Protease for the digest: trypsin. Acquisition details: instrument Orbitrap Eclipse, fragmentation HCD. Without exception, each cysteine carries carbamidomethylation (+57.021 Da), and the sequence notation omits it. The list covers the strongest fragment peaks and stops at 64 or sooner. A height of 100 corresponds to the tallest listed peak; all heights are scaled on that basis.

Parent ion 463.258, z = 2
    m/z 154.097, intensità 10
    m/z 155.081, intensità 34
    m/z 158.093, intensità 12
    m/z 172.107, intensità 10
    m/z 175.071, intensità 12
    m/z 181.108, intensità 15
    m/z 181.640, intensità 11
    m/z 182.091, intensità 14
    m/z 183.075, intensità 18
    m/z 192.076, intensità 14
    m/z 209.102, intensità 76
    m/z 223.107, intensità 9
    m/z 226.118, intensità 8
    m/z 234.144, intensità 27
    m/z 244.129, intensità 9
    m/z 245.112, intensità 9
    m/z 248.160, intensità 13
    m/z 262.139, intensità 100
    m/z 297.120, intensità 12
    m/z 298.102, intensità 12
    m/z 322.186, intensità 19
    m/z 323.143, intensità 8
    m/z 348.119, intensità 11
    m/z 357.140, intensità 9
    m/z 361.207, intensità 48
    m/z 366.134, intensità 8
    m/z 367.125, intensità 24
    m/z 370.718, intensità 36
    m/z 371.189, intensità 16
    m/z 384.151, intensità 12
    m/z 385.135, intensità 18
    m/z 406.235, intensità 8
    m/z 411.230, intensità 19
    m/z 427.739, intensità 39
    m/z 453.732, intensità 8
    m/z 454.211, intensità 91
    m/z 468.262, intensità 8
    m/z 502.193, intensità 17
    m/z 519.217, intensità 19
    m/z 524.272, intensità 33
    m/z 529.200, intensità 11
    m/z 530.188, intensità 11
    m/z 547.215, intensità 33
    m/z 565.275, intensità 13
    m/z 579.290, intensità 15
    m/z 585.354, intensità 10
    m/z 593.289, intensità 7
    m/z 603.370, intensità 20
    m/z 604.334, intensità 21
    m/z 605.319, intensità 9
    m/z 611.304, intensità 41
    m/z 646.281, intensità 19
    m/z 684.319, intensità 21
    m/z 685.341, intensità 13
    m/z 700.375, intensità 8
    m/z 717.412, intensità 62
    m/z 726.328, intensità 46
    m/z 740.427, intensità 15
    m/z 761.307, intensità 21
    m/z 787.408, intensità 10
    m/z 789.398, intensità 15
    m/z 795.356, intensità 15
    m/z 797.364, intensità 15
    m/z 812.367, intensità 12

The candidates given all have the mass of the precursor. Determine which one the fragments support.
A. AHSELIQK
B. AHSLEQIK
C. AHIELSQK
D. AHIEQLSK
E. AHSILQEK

Option D. Matched b and y ions per candidate: 3 for A, 3 for B, 6 for C, 8 for D and 3 for E.

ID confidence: confident, 99%
Assignments: 234.144 (y2), 604.334 (y5), 717.412 (y6), 427.739 (y7(2+)), 209.102 (b2), 322.186 (b3), 226.118 (b4(2+)), 579.290 (b5), 181.108 (a2), 371.189 (int IEQ)
Probable second peptide in the scan: NAHEILTK (2+), giving 248.160 (y2), 323.143 (b3), 565.275 (b5), 603.370 (y5), 740.427 (y6)